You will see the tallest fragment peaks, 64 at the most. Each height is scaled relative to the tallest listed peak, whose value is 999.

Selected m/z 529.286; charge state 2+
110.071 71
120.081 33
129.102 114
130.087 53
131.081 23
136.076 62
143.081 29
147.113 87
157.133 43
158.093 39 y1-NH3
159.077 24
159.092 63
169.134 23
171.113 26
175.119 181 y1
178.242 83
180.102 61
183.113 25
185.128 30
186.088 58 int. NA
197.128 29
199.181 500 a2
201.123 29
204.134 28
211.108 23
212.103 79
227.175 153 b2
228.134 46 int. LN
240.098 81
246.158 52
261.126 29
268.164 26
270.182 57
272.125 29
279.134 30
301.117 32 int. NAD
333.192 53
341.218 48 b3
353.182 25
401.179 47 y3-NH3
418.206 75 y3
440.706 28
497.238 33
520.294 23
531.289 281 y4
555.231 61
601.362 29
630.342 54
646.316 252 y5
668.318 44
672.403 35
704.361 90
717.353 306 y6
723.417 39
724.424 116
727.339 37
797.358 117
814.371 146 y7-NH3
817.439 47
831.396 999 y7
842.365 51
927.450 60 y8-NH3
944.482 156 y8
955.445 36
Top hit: LLNADINER (99%)
Theoretical neutral mass: 1056.5564 Da
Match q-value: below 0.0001
Precursor neutral mass: 1056.557 Da
Residues the ladder does not order: N7-E8

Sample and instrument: Organism: Moorella thermoacetica ATCC 39073. The sample: strain: ATCC 39073. The digestion used trypsin. Instrument and fragmentation method: Orbitrap Fusion Lumos, HCD.